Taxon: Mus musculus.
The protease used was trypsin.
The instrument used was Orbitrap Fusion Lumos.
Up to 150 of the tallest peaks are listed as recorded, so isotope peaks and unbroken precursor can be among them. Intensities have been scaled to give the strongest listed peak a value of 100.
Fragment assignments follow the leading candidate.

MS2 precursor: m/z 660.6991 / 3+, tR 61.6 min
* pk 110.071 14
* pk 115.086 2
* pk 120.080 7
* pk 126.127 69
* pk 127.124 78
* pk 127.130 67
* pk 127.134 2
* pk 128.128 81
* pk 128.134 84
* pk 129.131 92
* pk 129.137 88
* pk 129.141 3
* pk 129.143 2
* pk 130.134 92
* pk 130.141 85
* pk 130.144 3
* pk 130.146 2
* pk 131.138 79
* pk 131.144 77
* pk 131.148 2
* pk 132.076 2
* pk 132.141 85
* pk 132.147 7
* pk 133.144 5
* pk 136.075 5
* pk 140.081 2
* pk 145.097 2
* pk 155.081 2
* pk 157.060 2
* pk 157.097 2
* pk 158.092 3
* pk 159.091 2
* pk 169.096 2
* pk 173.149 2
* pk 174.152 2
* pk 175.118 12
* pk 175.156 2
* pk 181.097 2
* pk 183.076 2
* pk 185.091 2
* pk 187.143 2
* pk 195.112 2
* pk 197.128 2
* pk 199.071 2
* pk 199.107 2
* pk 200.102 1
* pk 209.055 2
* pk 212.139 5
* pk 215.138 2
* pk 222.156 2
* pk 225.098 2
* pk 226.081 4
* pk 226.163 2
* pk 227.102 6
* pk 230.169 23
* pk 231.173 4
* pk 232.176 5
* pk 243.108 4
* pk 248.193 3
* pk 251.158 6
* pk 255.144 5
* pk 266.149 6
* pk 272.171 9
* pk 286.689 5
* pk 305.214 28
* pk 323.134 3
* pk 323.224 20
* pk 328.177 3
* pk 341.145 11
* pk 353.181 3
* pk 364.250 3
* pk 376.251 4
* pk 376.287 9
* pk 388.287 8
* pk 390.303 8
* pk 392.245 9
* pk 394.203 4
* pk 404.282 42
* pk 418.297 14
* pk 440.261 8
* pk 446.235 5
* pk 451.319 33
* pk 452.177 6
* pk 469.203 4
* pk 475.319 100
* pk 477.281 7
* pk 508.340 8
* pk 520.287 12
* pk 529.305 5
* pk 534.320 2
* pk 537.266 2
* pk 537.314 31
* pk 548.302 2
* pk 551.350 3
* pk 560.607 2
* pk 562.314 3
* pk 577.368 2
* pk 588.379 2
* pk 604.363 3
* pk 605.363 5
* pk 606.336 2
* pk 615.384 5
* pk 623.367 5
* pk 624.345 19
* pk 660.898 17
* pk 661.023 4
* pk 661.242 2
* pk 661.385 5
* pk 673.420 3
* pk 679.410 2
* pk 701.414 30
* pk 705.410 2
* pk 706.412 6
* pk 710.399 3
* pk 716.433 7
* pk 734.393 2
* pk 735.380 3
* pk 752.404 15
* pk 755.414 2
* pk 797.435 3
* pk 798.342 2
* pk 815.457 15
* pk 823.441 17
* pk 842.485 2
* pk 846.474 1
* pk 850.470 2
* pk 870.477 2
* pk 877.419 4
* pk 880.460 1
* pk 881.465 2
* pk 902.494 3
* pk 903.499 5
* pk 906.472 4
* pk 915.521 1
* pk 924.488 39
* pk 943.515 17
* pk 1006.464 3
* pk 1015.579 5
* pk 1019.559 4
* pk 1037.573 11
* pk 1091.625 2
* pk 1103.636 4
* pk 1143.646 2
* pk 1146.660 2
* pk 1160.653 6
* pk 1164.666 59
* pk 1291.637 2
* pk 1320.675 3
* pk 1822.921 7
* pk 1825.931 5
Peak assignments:
  475.319 b2+
  129.131 reporter
  130.134 reporter
  129.137 reporter
  132.141 reporter
  130.141 reporter
  128.134 reporter
  128.128 reporter
  131.138 reporter
  127.124 reporter
  131.144 reporter
  126.127 reporter
  127.130 reporter
  404.282 b1+
  924.488 y9+
  537.314 y5+
  701.414 b4+
  305.214 whole tag
  624.345 y6+
  823.441 y8+
  943.515 b6+
  815.457 b5+
  752.404 y7+
  520.287 y5-NH3+
  175.118 y1+
  341.145 int(PEN)
  1037.573 y10+
  272.171 y2+
  376.287 a1+
  440.261 y4+
  132.147 reporter
  266.149 int(PPA)
  227.102 int(PE)
  255.144 y2-NH3+
  133.144 reporter
  906.472 y9-H2O+
  1019.559 y10-H2O+
  469.203 int(PENQ)
  243.108 int(NQ)
  673.420 a4+
  130.144 reporter
  158.092 y1-NH3+
  735.380 y7-NH3+
  129.141 reporter
  353.181 int(SPPA)
  323.134 int(PEN-H2O)
  199.107 int(PE-CO)
  215.138 int(LT)
  195.112 int(PP)
  606.336 y6-H2O+
  157.097 int(SP-CO)
  185.091 int(SP)
  197.128 int(LT-H2O)
  129.143 reporter
  169.096 int(AP)
  127.134 reporter
  131.148 reporter
  187.143 int(LT-CO)
  130.146 reporter
  734.393 y7-H2O+
  200.102 int(AQ)
  915.521 a6+
Leading candidate: [TMTpro]-VAPENQLTAQSPPAPR (0.99)
Modified residues: a TMTpro tag on the N-terminus
Formula: C80[13C]7H143N23[15N]2O27
Backbone bonds with an ion: 13 of 15
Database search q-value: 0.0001
Taxon: Mus musculus
Precursor neutral mass: 1979.075 Da